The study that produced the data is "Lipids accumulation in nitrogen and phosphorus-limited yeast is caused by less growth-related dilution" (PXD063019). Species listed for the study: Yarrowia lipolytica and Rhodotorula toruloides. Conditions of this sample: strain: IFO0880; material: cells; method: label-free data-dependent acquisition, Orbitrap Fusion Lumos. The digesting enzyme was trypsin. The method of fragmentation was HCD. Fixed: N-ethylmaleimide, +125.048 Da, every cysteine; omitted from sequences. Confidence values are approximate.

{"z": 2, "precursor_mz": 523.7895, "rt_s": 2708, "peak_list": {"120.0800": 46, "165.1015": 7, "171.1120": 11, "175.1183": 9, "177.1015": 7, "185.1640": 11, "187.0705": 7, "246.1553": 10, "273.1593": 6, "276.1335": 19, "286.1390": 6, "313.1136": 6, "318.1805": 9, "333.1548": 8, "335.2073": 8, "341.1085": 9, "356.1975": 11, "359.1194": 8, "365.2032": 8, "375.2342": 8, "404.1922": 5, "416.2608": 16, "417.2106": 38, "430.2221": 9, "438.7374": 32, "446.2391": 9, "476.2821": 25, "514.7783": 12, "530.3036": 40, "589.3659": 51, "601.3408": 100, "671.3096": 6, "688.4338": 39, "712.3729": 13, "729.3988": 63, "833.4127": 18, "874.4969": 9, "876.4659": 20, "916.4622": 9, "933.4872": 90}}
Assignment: IGFQANGLAR, probability 99%
Elemental formula: C46H75N15O13
Monoisotopic mass: 1045.5669 Da
Precursor error: -2.3 ppm
Share of listed intensity explained: 65%
Precursor neutral mass: 1045.564 Da
Order not fixed by the main ion series: G7-L8
Identified fragments:
mz,ion
120.0800,Imm-F
171.1120,b2
175.1183,y1
246.1553,y2
276.1335,int(FQ)
318.1805,b3
333.1548,int(GFQ)
365.2032,y7++
404.1922,int(GFQA)
416.2608,y4
430.2221,y8-NH3++
438.7374,y8++
446.2391,b4
530.3036,y5
601.3408,y6
671.3096,b7-NH3
712.3729,y7-NH3
729.3988,y7
876.4659,y8
916.4622,y9-NH3
933.4872,y9
Likely co-fragmented peptide: GDGEVLTSLR, charge 2, m/z 523.78; its peaks: b4 359.1194, y3 375.2342, y4 476.2821, y5 589.3659, y6 688.4338, y8 874.4969